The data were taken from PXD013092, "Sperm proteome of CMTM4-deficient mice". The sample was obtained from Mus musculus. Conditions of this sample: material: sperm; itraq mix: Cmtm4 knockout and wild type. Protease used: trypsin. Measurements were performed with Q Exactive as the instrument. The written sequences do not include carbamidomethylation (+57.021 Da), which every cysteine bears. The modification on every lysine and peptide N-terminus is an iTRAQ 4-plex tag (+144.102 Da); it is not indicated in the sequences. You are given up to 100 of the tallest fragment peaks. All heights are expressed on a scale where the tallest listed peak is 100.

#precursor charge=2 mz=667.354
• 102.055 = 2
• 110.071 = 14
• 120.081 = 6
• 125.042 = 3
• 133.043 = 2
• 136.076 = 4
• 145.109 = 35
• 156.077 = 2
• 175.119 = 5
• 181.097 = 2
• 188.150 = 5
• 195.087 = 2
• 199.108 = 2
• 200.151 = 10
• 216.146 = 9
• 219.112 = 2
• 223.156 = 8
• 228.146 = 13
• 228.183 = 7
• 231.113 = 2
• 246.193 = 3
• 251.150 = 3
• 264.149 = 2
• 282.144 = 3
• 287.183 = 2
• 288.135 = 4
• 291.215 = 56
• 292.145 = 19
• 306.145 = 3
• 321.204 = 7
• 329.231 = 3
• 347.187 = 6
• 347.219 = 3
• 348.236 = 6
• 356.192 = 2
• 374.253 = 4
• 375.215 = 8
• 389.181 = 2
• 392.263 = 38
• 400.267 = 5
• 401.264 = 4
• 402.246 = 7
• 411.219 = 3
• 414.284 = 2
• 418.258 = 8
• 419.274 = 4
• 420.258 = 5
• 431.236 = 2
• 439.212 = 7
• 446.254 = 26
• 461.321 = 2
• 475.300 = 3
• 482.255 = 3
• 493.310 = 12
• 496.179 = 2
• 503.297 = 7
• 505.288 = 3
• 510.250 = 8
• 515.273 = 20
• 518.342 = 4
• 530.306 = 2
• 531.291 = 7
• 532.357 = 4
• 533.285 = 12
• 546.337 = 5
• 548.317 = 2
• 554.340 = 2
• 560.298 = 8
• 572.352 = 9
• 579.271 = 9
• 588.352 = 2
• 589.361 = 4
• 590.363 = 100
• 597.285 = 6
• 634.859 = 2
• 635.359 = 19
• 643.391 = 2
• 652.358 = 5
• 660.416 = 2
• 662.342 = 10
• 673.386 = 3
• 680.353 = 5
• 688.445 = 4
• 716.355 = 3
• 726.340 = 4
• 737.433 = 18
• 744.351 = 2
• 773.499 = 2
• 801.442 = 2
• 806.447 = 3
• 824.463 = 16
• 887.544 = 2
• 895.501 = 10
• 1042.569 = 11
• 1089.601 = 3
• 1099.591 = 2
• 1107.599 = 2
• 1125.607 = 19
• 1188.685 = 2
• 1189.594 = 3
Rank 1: M(ox)FASFPTTK (high)
Molecular formula: C56[13C]6H96N12[15N]2O16S
Bond coverage: 8 of 8
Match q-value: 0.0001
Precursor neutral mass: 1332.693 Da
Residues whose order the peaks leave open: none
Ions assigned:
590.36: y4
291.22: y1
392.26: y2
145.11: tag ion
446.25: b3-CH4SO
635.36: p-CH4SO^2+
292.15: b1
737.43: y5
824.46: y6
533.29: b4-CH4SO
493.31: y3
1042.57: y8
895.50: y7
579.27: b4-H2O
572.35: y4-H2O
510.25: b3
375.22: b2-CH4SO
439.21: b2
597.29: b4
120.08: immonium F
680.35: b5-CH4SO
726.34: b5-H2O
374.25: y2-H2O
288.14: internal FAS-H2O
806.45: y6-H2O
306.15: internal FAS
716.36: a5
482.26: a3
475.30: y3-H2O
411.22: a2
744.35: b5
264.15: a1
181.10: internal PT-H2O
199.11: internal PT
219.11: internal FA